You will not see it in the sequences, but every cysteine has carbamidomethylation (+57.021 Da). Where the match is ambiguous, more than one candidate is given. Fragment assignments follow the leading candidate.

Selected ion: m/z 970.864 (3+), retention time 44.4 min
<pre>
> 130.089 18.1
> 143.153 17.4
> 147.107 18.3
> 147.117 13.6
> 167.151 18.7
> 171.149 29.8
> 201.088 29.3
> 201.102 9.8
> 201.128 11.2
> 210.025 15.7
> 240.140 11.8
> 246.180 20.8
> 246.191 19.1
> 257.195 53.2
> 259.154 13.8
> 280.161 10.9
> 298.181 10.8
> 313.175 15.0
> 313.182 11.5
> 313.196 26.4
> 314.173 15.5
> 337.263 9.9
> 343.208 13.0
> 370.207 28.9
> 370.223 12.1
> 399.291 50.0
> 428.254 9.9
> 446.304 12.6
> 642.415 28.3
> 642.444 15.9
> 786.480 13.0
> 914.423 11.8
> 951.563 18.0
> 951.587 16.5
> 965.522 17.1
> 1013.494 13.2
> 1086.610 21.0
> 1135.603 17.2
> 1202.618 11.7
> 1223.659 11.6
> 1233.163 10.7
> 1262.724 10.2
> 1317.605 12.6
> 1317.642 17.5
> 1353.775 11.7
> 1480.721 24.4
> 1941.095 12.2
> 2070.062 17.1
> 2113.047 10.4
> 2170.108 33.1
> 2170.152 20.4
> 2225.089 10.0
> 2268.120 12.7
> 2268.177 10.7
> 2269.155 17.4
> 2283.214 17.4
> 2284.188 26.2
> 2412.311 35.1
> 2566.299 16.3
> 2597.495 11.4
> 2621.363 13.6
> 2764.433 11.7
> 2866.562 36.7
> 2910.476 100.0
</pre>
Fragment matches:
246.180: y2
446.304: y4
642.415: y6
1353.775: y12
2284.188: y20
2412.311: y21
313.182: b3
370.207: b4
314.173: b6^2
2170.108: b19
2269.155: b20
2566.299: b23
2764.433: b25
313.196: y6-17^2
Putative peptide: [Carbamyl]-GVLGEKLGMTQVWDENNRVVPVTVVK
Reliability: 40%

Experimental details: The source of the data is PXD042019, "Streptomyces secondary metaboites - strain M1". Species sampled: Streptomyces globisporus. Protein digestion was performed with trypsin. Instrument for these spectra: TripleTOF 5600.